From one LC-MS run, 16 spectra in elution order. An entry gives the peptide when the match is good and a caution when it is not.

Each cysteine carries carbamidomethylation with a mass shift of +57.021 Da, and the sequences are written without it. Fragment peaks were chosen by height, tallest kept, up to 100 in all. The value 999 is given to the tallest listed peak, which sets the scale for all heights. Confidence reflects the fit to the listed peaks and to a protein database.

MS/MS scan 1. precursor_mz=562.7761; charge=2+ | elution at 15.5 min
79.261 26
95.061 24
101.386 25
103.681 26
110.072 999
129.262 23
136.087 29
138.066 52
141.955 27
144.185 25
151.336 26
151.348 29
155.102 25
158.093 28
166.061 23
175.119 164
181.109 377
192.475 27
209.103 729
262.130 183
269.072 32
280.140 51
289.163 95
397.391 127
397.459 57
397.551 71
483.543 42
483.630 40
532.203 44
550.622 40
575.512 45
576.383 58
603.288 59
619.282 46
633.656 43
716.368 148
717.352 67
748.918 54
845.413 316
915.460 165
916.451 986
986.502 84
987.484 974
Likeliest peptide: HAAQ[Deamidated]LANENR
Confidence in the match: 0.95
PTMs: deamidation on Q4
Explained intensity: 78%
Identified fragments: 175.119 -> y1, 289.163 -> y2, 603.288 -> y5, 716.368 -> y6, 845.413 -> y7, 916.451 -> y8, 987.484 -> y9, 209.103 -> b2, 280.140 -> b3, 158.093 -> y1-NH3, 262.130 -> b3-H2O, 181.109 -> a2, 110.072 -> Imm-H

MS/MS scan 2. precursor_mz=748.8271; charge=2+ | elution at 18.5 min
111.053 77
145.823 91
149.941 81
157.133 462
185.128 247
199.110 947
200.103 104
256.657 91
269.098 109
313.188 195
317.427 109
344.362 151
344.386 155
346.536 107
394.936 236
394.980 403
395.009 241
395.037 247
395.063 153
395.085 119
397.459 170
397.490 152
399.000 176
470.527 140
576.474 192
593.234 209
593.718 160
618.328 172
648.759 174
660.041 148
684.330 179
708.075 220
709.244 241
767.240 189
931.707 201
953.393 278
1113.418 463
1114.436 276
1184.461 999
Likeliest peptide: ALQACN[Ammonia-loss]GDAHEAEK
Confidence in the match: 0.35
Also possible: anything else [0.65]
Identified fragments: 684.330 -> y6, 953.393 -> y9, 1113.418 -> y10, 1184.461 -> y11, 185.128 -> b2, 313.188 -> b3, 157.133 -> a2

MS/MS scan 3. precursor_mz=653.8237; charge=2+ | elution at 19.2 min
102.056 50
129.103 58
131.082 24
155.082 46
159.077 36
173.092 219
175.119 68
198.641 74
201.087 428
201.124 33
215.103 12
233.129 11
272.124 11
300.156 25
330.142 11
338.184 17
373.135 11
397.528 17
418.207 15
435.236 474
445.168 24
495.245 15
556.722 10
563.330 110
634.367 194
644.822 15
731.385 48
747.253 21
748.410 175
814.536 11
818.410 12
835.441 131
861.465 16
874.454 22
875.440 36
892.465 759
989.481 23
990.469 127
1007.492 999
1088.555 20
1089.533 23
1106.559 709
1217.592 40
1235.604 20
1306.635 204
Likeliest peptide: AEVN[Deamidated]GSNAKPYR
Confidence in the match: 0.99
PTMs: deamidation on N4
Explained intensity: 93%
Identified fragments: 175.119 -> y1, 338.184 -> y2, 435.236 -> y3, 563.330 -> y4, 634.367 -> y5, 748.410 -> y6, 835.441 -> y7, 892.465 -> y8, 1007.492 -> y9, 1106.559 -> y10, 1235.604 -> y11, 201.087 -> b2, 300.156 -> b3, 418.207 -> y3-NH3, 731.385 -> y6-NH3, 818.410 -> y7-NH3, 874.454 -> y8-H2O, 875.440 -> y8-NH3, 989.481 -> y9-H2O, 990.469 -> y9-NH3, 495.245 -> y9-H2O^2, 1088.555 -> y10-H2O, 1089.533 -> y10-NH3, 1217.592 -> y11-H2O, 173.092 -> a2, 644.822 -> p-H2O^2, 1306.635 -> p, 215.103 -> internal-VN[Deamidated], 272.124 -> internal-VN[Deamidated]G, 330.142 -> internal-GSNA, 102.056 -> Imm-E

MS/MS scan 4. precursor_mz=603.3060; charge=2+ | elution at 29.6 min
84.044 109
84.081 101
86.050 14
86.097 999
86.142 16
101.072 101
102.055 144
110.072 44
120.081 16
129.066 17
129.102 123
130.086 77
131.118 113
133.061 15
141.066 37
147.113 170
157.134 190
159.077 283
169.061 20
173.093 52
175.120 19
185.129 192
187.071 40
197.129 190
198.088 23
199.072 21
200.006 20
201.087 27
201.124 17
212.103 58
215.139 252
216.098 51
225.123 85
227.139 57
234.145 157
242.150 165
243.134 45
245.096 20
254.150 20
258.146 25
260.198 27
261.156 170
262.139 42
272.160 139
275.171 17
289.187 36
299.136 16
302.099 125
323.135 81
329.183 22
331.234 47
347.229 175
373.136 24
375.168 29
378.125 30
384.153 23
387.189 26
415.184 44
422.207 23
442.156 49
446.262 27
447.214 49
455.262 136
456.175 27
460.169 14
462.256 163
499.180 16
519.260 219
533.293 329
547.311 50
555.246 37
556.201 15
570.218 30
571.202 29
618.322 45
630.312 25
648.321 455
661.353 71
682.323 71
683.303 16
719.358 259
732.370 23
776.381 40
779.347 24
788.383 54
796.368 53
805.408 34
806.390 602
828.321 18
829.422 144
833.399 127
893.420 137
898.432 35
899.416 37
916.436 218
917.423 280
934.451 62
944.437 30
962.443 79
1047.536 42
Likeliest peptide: SALQSAN[Deamidated]ADLSK
Confidence in the match: 0.99
PTMs: deamidation on N7
Explained intensity: 63%
Identified fragments: 147.113 -> y1, 234.145 -> y2, 347.229 -> y3, 462.256 -> y4, 533.293 -> y5, 648.321 -> y6, 719.358 -> y7, 806.390 -> y8, 934.451 -> y9, 1047.536 -> y10, 159.077 -> b2, 272.160 -> b3, 129.102 -> y1-H2O, 130.086 -> y1-NH3, 630.312 -> y6-H2O, 788.383 -> y8-H2O, 916.436 -> y9-H2O, 917.423 -> y9-NH3, 141.066 -> b2-H2O, 254.150 -> b3-H2O, 157.134 -> internal-AL-CO, 185.129 -> internal-AL, 187.071 -> internal-AN[Deamidated], 198.088 -> internal-QS-H2O, 201.124 -> internal-LS, 216.098 -> internal-QS, 242.150 -> internal-LQ, 302.099 -> internal-N[Deamidated]AD, 329.183 -> internal-LQS, 373.136 -> internal-AN[Deamidated]AD, 387.189 -> internal-ADLS, 415.184 -> internal-N[Deamidated]ADL, 84.044 -> Imm-Q-NH3, 84.081 -> Imm-K-NH3, 86.097 -> Imm-L/I, 101.072 -> Imm-Q

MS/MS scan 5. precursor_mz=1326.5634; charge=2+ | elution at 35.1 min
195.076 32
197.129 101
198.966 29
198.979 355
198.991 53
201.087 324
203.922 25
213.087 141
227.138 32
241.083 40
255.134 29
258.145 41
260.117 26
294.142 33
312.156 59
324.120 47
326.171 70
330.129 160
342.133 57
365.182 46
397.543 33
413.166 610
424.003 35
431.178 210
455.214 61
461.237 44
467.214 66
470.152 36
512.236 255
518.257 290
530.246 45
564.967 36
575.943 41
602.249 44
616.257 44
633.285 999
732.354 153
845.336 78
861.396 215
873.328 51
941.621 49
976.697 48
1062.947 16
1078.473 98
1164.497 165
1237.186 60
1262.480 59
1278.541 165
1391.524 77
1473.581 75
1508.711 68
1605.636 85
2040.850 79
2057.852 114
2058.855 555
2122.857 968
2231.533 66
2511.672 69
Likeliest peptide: AEETVPVEEM[Oxidation]NENSSEEVN[Deamidated]GNAEK
Confidence in the match: 0.90
PTMs: oxidation on M10 and deamidation on N19
Explained intensity: 63%
Identified fragments: 461.237 -> y4, 518.257 -> y5, 633.285 -> y6, 732.354 -> y7, 861.396 -> y8, 1164.497 -> y11, 1278.541 -> y12, 2122.857 -> y19, 201.087 -> b2, 330.129 -> b3, 431.178 -> b4, 530.246 -> b5, 258.145 -> y2-H2O, 616.257 -> y6-NH3, 413.166 -> b4-H2O, 512.236 -> b5-H2O, 197.129 -> internal-VP, 326.171 -> internal-PVE, 455.214 -> internal-PVEE, 602.249 -> internal-PVEEM[Oxidation]

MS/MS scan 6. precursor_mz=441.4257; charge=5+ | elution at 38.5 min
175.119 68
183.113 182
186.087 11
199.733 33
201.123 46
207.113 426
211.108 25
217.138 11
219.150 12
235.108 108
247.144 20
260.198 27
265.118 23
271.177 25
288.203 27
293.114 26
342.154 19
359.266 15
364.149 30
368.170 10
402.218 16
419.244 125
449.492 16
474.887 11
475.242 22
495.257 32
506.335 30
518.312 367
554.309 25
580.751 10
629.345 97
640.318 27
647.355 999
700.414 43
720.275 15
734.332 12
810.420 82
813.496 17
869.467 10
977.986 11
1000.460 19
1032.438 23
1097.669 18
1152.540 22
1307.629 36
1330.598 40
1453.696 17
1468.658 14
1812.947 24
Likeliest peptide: EVCGGPHVEHTGQLGHFVIK with an M+2 precursor
Confidence in the match: 0.90
PTMs: only the fixed ones
Explained intensity: 7%
Identified fragments: 260.198 -> y2, 359.266 -> y3, 506.335 -> y4, 700.414 -> y6, 813.496 -> y7, 1812.947 -> y17, 869.467 -> y16-H2O^2, 977.986 -> y18-H2O^2, 211.108 -> b2-H2O, 201.123 -> a2

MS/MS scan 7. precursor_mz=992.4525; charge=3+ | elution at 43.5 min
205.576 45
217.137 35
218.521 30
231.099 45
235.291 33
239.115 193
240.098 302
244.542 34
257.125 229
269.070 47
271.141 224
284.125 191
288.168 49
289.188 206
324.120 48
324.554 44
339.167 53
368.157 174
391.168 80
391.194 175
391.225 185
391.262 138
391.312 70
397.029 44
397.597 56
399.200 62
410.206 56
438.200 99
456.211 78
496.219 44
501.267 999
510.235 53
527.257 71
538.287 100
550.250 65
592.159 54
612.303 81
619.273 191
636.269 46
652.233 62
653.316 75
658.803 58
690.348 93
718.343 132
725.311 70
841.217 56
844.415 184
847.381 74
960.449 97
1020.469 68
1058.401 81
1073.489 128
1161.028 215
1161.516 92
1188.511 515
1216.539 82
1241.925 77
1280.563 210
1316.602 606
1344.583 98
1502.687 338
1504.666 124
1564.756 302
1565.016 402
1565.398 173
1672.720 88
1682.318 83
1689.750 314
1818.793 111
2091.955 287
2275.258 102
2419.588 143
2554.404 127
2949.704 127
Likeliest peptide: AAQQQQTETATEWWKDNDTNQPDAAK
Confidence in the match: 0.90
PTMs: none
Explained intensity: 41%
Identified fragments: 289.188 -> y3, 501.267 -> y5, 844.415 -> y8, 1073.489 -> y10, 1188.511 -> y11, 1316.602 -> y12, 658.803 -> y12^2, 1502.687 -> y13, 1161.028 -> y20^2, 271.141 -> b3, 399.200 -> b4, 527.257 -> b5, 612.303 -> y6-NH3, 1216.539 -> y21-NH3^2, 1280.563 -> y22-NH3^2, 1344.583 -> y23-NH3^2, 510.235 -> b5-NH3, 284.125 -> internal-PDA

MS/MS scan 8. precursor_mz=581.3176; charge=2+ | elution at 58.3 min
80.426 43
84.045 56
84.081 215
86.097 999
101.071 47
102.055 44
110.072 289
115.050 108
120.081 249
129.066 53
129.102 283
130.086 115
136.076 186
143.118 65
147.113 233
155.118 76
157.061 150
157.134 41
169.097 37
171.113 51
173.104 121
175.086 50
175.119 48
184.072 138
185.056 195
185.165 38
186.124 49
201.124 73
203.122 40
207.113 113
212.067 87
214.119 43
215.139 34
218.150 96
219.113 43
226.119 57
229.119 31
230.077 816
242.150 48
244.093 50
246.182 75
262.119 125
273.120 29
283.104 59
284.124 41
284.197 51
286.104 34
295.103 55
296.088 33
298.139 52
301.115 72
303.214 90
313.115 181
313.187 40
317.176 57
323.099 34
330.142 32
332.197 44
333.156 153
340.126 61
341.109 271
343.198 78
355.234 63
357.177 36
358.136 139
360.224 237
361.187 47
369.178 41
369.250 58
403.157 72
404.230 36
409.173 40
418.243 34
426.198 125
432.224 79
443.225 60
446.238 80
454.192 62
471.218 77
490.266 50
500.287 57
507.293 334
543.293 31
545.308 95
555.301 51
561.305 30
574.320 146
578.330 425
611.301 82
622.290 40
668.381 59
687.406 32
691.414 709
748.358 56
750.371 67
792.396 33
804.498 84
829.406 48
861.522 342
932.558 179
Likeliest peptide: NN[Deamidated]AGIIAFNVK
Confidence in the match: 0.80
Also possible: N[Deamidated]NAGIIAFNVK [0.20]
The site of the modification is ambiguous.
Identified fragments for the leading candidate: 147.113 -> y1, 246.182 -> y2, 360.224 -> y3, 507.293 -> y4, 578.330 -> y5, 691.414 -> y6, 804.498 -> y7, 861.522 -> y8, 932.558 -> y9, 230.077 -> b2, 301.115 -> b3, 358.136 -> b4, 471.218 -> b5, 129.102 -> y1-H2O, 130.086 -> y1-NH3, 343.198 -> y3-NH3, 490.266 -> y4-NH3, 561.305 -> y5-NH3, 212.067 -> b2-H2O, 283.104 -> b3-H2O, 340.126 -> b4-H2O, 341.109 -> b4-NH3, 454.192 -> b5-NH3, 273.120 -> a3, 330.142 -> a4, 443.225 -> a5, 101.071 -> internal-AG-CO, 129.066 -> internal-AG, 143.118 -> internal-GI-CO, 171.113 -> internal-GI, 186.124 -> internal-NV-CO, 214.119 -> internal-NV, 219.113 -> internal-AF, 242.150 -> internal-AGI, 244.093 -> internal-N[Deamidated]AG, 262.119 -> internal-FN, 284.197 -> internal-GII, 332.197 -> internal-IAF, 333.156 -> internal-AFN, 355.234 -> internal-AGII, 357.177 -> internal-N[Deamidated]AGI, 361.187 -> internal-FNV, 432.224 -> internal-AFNV, 446.238 -> internal-IAFN, 84.081 -> Imm-K-NH3, 86.097 -> Imm-L/I, 120.081 -> Imm-F

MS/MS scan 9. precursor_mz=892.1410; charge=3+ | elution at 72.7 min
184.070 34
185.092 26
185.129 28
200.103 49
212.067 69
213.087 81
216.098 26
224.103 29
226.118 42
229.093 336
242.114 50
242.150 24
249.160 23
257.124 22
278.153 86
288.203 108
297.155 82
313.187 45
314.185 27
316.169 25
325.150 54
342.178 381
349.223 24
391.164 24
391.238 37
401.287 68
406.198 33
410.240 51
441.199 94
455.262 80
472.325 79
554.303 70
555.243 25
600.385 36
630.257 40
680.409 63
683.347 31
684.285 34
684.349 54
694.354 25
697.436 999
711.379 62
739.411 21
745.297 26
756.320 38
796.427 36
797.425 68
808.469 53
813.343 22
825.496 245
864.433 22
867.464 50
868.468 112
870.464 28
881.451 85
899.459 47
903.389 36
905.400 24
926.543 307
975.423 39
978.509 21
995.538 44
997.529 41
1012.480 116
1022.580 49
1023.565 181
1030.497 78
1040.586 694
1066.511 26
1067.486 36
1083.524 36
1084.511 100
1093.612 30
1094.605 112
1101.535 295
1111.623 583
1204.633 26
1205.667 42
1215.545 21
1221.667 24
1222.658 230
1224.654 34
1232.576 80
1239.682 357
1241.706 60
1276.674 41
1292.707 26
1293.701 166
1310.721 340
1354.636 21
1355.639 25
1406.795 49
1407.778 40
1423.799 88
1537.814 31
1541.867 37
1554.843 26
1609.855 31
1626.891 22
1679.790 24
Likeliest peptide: NNILQQSTMAM[Oxidation]LAQANTQPQAILR with an M+3 precursor
Confidence in the match: 0.90
PTMs: oxidation on M11
Explained intensity: 77%
Identified fragments: 288.203 -> y2, 401.287 -> y3, 472.325 -> y4, 600.385 -> y5, 697.436 -> y6, 349.223 -> y6^2, 825.496 -> y7, 926.543 -> y8, 1040.586 -> y9, 1111.623 -> y10, 1239.682 -> y11, 1310.721 -> y12, 1423.799 -> y13, 229.093 -> b2, 342.178 -> b3, 455.262 -> b4, 711.379 -> b6, 899.459 -> b8, 1030.497 -> b9, 1101.535 -> b10, 680.409 -> y6-NH3, 808.469 -> y7-NH3, 1022.580 -> y9-H2O, 1023.565 -> y9-NH3, 1093.612 -> y10-H2O, 1094.605 -> y10-NH3, 1221.667 -> y11-H2O, 1222.658 -> y11-NH3, 1292.707 -> y12-H2O, 1293.701 -> y12-NH3, 212.067 -> b2-NH3, 325.150 -> b3-NH3, 694.354 -> b6-NH3, 881.451 -> b8-H2O, 1012.480 -> b9-H2O, 1083.524 -> b10-H2O, 1084.511 -> b10-NH3, 314.185 -> a3, 185.129 -> internal-LA, 200.103 -> internal-AQ, 216.098 -> internal-QS, 226.118 -> internal-QP, 242.150 -> internal-LQ, 257.124 -> internal-QQ, 297.155 -> internal-PQA, 313.187 -> internal-LAQ, 391.164 -> internal-STMA, 410.240 -> internal-PQAI

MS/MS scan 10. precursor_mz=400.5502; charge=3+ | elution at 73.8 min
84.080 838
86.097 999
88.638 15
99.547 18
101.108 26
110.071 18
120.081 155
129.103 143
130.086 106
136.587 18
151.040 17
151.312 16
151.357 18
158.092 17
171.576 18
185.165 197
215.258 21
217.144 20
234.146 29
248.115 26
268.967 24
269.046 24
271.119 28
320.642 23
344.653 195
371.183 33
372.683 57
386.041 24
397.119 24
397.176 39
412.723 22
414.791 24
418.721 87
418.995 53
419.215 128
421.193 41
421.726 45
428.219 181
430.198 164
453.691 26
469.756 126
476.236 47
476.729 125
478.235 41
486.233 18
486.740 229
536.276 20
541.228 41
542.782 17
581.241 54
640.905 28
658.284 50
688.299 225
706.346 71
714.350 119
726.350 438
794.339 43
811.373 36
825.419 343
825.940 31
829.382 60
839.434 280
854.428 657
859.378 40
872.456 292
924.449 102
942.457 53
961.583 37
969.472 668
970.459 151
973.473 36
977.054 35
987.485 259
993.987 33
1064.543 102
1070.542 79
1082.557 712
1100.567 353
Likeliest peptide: no confident match

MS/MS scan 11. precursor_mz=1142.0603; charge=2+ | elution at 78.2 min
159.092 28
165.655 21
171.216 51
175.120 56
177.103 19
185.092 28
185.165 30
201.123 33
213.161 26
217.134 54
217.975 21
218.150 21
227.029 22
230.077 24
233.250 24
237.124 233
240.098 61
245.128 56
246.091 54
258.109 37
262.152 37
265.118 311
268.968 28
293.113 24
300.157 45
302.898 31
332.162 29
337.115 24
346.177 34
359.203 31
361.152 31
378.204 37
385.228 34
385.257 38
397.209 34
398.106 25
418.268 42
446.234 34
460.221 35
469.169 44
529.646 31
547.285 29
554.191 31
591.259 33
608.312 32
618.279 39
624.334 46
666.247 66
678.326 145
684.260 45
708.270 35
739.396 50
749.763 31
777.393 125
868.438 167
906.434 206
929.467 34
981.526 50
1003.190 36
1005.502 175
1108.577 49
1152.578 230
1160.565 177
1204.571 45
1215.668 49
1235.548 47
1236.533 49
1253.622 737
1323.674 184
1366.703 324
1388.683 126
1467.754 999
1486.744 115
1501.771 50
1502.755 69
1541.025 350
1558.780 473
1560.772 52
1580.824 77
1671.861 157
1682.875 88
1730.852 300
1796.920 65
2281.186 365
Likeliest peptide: EQNDNTITLTFVEVMTSPSR with an M+1 precursor
Confidence in the match: 0.98
PTMs: none
Explained intensity: 42%
Identified fragments: 175.120 -> y1, 262.152 -> y2, 359.203 -> y3, 446.234 -> y4, 547.285 -> y5, 678.326 -> y6, 777.393 -> y7, 906.434 -> y8, 1005.502 -> y9, 1152.578 -> y10, 1253.622 -> y11, 1366.703 -> y12, 1467.754 -> y13, 1580.824 -> y14, 258.109 -> b2, 245.128 -> y2-NH3, 240.098 -> b2-H2O, 469.169 -> b4-H2O, 684.260 -> b6-H2O, 185.092 -> internal-SP, 230.077 -> internal-ND, 332.162 -> internal-VMT

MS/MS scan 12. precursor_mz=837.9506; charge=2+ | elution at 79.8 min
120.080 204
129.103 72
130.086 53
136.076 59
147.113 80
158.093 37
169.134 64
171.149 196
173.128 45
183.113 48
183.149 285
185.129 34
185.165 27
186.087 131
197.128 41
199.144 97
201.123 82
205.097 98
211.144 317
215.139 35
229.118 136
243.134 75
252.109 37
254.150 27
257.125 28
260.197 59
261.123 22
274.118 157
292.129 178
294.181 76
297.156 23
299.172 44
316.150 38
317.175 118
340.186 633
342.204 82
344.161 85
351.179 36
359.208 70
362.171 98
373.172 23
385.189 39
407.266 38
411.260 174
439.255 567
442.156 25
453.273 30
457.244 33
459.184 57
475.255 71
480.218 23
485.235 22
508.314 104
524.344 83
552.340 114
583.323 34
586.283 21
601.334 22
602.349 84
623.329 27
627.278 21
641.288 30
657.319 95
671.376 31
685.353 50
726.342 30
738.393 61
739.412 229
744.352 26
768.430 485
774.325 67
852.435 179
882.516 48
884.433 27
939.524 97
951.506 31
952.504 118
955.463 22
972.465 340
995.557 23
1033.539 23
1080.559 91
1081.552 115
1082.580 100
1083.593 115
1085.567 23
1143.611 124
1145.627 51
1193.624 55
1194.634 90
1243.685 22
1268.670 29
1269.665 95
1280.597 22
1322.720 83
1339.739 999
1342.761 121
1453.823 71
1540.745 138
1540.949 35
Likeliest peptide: FGSLWSNIPYTLFK with an M+2 precursor
Confidence in the match: 0.90
PTMs: none
Explained intensity: 20%
Identified fragments: 147.113 -> y1, 294.181 -> y2, 407.266 -> y3, 508.314 -> y4, 671.376 -> y5, 768.430 -> y6, 995.557 -> y8, 1082.580 -> y9, 1268.670 -> y10, 205.097 -> b2, 292.129 -> b3, 129.103 -> y1-H2O, 130.086 -> y1-NH3, 274.118 -> b3-H2O, 120.080 -> Imm-F, 136.076 -> Imm-Y, 1083.593 -> y9+i, 1269.665 -> y10+i

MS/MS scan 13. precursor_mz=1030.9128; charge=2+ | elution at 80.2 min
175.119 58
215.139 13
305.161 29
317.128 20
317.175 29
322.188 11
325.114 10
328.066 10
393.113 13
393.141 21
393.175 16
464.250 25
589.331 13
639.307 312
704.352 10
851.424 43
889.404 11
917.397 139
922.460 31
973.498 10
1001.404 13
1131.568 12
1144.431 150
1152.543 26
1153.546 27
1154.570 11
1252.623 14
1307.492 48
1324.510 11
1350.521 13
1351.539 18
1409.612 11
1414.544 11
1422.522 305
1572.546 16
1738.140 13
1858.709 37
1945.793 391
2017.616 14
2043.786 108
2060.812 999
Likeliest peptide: DSAGNWVNYDYDWMFR with a sodium ion in place of a proton (+21.982 Da) (unlocalised)
Confidence in the match: 0.30
Also possible: anything else [0.70]
Identified fragments: 175.119 -> y1, 322.188 -> y2, 639.307 -> y4, 917.397 -> y6, 1945.793 -> y15, 1144.431 -> b10, 1307.492 -> b11, 1422.522 -> b12, 305.161 -> y2-NH3, 2060.812 -> p

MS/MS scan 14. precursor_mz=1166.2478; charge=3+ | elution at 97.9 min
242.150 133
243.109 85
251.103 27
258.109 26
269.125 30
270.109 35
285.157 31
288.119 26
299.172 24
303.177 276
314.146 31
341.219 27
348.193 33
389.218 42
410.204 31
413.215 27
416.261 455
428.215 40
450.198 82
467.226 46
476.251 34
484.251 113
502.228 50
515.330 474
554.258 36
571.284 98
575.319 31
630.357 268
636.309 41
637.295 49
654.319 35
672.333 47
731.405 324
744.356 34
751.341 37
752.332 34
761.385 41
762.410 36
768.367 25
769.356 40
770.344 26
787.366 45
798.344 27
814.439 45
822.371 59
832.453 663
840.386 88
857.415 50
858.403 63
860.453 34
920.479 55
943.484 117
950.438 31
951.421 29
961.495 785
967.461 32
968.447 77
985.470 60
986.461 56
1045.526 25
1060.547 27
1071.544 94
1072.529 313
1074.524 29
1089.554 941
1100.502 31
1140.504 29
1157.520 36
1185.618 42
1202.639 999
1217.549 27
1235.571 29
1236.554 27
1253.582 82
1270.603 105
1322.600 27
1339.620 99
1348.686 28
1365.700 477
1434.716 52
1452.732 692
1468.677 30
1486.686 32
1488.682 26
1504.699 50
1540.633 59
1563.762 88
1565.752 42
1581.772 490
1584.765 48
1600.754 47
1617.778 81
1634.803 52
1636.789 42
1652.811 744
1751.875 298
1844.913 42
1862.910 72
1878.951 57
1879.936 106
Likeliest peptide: GLNQASTNAQN[Deamidated]GISFIQVAESYLQETTDVIQR
Confidence in the match: 0.95
PTMs: deamidation on N11
Explained intensity: 88%
Identified fragments: 303.177 -> y2, 416.261 -> y3, 515.330 -> y4, 630.357 -> y5, 731.405 -> y6, 832.453 -> y7, 961.495 -> y8, 1089.554 -> y9, 1202.639 -> y10, 1365.700 -> y11, 1452.732 -> y12, 1581.772 -> y13, 1652.811 -> y14, 1751.875 -> y15, 1879.936 -> y16, 285.157 -> b3, 413.215 -> b4, 484.251 -> b5, 571.284 -> b6, 672.333 -> b7, 857.415 -> b9, 985.470 -> b10, 1100.502 -> b11, 1157.520 -> b12, 1270.603 -> b13, 1504.699 -> b15, 1617.778 -> b16, 1844.913 -> b18, 814.439 -> y7-H2O, 943.484 -> y8-H2O, 1071.544 -> y9-H2O, 1072.529 -> y9-NH3, 1185.618 -> y10-NH3, 1348.686 -> y11-NH3, 1434.716 -> y12-H2O, 1563.762 -> y13-H2O, 1634.803 -> y14-H2O, 1862.910 -> y16-NH3, 467.226 -> b5-NH3, 554.258 -> b6-NH3, 654.319 -> b7-H2O, 768.367 -> b8-H2O, 840.386 -> b9-NH3, 967.461 -> b10-H2O, 968.447 -> b10-NH3, 1253.582 -> b13-NH3, 1339.620 -> b14-H2O, 1486.686 -> b15-H2O, 1600.754 -> b16-NH3, 242.150 -> internal-IQ, 243.109 -> internal-NQ, 251.103 -> internal-SY, 258.109 -> internal-QE, 270.109 -> internal-AES-H2O, 288.119 -> internal-AES, 299.172 -> internal-QVA, 314.146 -> internal-NQA, 341.219 -> internal-IQV, 348.193 -> internal-ISF, 389.218 -> internal-FIQ, 428.215 -> internal-QVAE, 476.251 -> internal-SFIQ

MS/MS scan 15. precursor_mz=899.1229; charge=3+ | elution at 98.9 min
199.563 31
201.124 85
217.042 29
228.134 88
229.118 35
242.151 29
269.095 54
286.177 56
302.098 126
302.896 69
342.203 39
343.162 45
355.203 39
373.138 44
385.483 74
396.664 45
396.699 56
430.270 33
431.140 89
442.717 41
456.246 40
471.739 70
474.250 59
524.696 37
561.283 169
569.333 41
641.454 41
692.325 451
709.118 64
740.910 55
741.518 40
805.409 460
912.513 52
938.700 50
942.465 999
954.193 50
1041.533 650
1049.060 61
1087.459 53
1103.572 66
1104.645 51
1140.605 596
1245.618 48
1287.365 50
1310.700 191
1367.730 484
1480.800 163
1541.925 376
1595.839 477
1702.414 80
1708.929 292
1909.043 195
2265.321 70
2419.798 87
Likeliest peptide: VAN[Deamidated]GEEWSLIDLGGIVVHLMSPMAR
Confidence in the match: 0.90
PTMs: deamidation on N3
Explained intensity: 74%
Identified fragments: 474.250 -> y4, 561.283 -> y5, 692.325 -> y6, 805.409 -> y7, 942.465 -> y8, 471.739 -> y8^2, 1041.533 -> y9, 1140.605 -> y10, 1310.700 -> y12, 1367.730 -> y13, 740.910 -> y14^2, 1595.839 -> y15, 1708.929 -> y16, 1909.043 -> y18, 343.162 -> b4, 229.118 -> y4-NH3^2, 1103.572 -> y20-H2O^2, 201.124 -> internal-SL, 228.134 -> internal-LGG, 302.098 -> internal-N[Deamidated]GE, 342.203 -> internal-LID, 373.138 -> internal-AN[Deamidated]GE, 431.140 -> internal-N[Deamidated]GEE

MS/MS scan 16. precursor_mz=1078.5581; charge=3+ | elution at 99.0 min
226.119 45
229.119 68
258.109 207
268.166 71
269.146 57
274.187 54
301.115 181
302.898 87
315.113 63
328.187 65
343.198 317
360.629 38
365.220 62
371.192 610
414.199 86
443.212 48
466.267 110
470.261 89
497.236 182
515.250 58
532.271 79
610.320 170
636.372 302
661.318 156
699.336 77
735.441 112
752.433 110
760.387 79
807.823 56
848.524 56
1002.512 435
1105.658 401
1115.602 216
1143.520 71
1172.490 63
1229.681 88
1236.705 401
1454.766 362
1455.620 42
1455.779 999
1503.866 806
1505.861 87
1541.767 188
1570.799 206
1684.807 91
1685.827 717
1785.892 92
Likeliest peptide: DANLTIQDVDGIAATACPGLMGSLLVGLTFAK with an M+1 precursor
Confidence in the match: 0.75
Also possible: DANLTIQ[Deamidated]DVDGIAATACPGLMGSLLVGLTFAK [0.15]
A deamidated peptide is hard to tell from a heavier isotope of the unmodified one.
Identified fragments for the leading candidate: 365.220 -> y3, 466.267 -> y4, 636.372 -> y6, 735.441 -> y7, 848.524 -> y8, 1105.658 -> y11, 1236.705 -> y12, 1503.866 -> y15, 752.433 -> y15^2, 301.115 -> b3, 414.199 -> b4, 515.250 -> b5, 497.236 -> b5-H2O, 610.320 -> b6-H2O, 268.166 -> internal-PGL, 315.113 -> internal-CPG, 343.198 -> internal-TIQ

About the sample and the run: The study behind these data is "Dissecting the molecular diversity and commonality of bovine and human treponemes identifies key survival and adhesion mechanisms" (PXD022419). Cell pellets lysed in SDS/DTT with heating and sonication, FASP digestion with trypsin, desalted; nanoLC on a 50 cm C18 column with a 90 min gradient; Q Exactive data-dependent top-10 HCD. Conditions of this sample: organism: Treponema phagedenis; material: cell pellet. Digest: trypsin. Instrument used: Q Exactive.